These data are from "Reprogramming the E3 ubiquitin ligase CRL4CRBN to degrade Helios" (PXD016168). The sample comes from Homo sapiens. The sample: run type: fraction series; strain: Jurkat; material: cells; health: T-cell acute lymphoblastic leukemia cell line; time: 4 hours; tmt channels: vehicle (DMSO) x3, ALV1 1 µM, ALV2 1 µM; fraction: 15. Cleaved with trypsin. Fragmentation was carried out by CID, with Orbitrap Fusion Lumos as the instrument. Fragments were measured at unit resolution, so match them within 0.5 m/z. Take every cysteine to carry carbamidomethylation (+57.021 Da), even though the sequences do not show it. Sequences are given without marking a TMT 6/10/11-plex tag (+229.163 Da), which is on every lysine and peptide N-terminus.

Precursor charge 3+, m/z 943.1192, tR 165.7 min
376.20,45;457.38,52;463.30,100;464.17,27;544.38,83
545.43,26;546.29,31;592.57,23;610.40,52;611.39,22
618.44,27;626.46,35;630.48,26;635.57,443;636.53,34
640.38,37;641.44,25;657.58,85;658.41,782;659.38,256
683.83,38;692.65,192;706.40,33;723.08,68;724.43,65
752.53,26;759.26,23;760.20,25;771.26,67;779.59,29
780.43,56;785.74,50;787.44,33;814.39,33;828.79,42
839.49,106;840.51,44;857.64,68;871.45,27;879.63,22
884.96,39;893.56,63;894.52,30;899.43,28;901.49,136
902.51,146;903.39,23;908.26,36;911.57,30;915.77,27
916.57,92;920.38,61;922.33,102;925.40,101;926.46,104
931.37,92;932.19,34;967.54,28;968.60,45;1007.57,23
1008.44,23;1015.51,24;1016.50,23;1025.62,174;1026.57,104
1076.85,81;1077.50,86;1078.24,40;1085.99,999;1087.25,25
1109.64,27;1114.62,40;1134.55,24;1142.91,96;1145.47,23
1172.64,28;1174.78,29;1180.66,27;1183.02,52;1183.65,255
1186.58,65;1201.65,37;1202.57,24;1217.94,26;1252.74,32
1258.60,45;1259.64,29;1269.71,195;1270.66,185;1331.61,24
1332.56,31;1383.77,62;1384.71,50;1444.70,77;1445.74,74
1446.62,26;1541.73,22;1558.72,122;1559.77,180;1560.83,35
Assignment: NISNPPDM(+15.99)SGWNPFGEDNFSK
Chance of being right: 0.99
Monoisotopic mass: 2826.3325 Da
Mass error: +1.2 ppm
Cleavages seen: 16 of 20
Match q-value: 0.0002
Source protein: BMP-2-inducible protein kinase (BMP2K, Q9NSY1)
Protein positions: 614-634
Neutral mass: 2826.336 Da
Fragment assignments:
- 658.41: b4
- 635.57: y9 2+
- 659.38: b4 13C
- 1269.71: y9
- 692.65: y10 2+
- 1270.66: y9 13C
- 1025.62: y7
- 1558.72: b12
- 839.49: y5
- 1026.57: y7 13C
- 463.30: y2
- 1142.91: y18 2+
- 931.37: y14 2+
- 544.38: b3
- 1444.70: b11
- 1445.74: b11 13C
- 857.64: y13 2+
- 724.43: y4
- 1383.77: y10
- 1183.02: b19 2+
- 610.40: y3
- 457.38: b2
- 1384.71: y10 13C
- 968.60: y6
- 1258.60: b10
- 840.51: y5 13C
- 1114.62: b8
- 1201.65: b9
- 640.38: b4-H2O
- 706.40: y4-H2O
- 1259.64: b10 13C
- 967.54: b7
- 1172.64: y8
- 464.17: y2 13C
- 545.43: b3 13C
- 1202.57: b9 13C
- 1007.57: y7-H2O
- 611.39: y3 13C